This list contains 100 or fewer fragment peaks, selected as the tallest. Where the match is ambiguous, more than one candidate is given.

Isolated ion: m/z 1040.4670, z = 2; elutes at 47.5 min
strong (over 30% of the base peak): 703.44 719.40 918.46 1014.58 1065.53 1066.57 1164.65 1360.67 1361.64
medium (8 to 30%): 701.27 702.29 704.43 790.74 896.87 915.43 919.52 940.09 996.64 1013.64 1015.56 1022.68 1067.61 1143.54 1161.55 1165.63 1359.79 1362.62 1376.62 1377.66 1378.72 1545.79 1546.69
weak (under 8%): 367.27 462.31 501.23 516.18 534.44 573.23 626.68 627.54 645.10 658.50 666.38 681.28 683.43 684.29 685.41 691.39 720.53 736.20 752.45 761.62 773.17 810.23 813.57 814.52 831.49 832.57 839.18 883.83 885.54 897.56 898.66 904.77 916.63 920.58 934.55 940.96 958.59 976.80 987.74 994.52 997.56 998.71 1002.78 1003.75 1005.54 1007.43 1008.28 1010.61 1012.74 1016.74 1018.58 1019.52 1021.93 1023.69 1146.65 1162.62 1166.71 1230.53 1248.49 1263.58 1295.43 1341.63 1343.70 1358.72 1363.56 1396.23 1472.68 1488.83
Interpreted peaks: 462.31 [y4], 703.44 [y7 +PGS], 831.49 [y8 +Q], 918.46 [y9 +S], 1065.53 [y10 +F], 1164.65 [y11 +V], 1263.58 [y12 +V], 1360.67 [y13 +P], 1488.83 [y14 +Q], 1545.79 [y15 +G], 896.87 [y17(2+) +DM], 940.09 [y18(2+) +S], 719.40 [b7], 915.43 [b9 +PV], 1014.58 [b10 +V], 1161.55 [b11 +F], 1376.62 [b13 +SQ], 685.41 [y7-H2O], 1146.65 [y11-H2O], 1343.70 [y13-NH3], 516.18 [b5-H2O], 573.23 [b6-H2O], 701.27 [b7-H2O], 1143.54 [b11-H2O], 1230.53 [b12-H2O], 1358.72 [b13-H2O], 691.39 [a7], 704.43 [y7+i], 720.53 [b7+i], 832.57 [y8+i], 919.52 [y9+i], 1015.56 [b10+i], 1066.57 [y10+i], 1162.62 [b11+i], 1165.63 [y11+i], 1361.64 [y13+i], 1377.66 [b13+i], 1546.69 [y15+i]
Peptide: EASDMGQPVVFSQPGSDEAK at M+1 [90%]
Intensity explained: 69% | Cleavages seen: 12 of 19 | Protein: Iron-sulfur cluster transfer protein NUBPL (Nubpl, Q9CWD8) | Residues: 282-301 | Taxon: Mus musculus

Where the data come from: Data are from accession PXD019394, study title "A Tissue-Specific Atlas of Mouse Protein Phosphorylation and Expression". The sample was taken from Mus musculus. Tissue protein extracts separated by SDS-PAGE (65 µg), gel slices digested in-gel with trypsin; phosphopeptides enriched by SCX fractionation and IMAC; LC-MS/MS on LTQ-Velos-Orbitrap. Sample details: run type: fraction series; material: brain; extract: whole proteome, in-gel tryptic digest; fraction: 10. The digestion used trypsin. The spectra were recorded with CID fragmentation. Fragment tolerance: 0.5 m/z.